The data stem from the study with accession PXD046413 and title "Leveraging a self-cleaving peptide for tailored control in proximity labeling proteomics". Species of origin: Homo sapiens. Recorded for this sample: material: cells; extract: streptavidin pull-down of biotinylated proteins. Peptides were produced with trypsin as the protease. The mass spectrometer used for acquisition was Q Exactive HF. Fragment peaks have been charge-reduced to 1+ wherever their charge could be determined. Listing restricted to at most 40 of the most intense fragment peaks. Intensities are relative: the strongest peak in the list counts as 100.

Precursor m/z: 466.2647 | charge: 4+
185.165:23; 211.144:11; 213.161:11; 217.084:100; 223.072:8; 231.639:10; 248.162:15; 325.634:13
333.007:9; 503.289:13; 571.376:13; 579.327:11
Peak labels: b2 217.084, b9^2 503.289, int(LP) 211.144
First choice: SEGKLIYTLPLERTNK [uncertain, 60%]
Precursor neutral mass: 1861.030 Da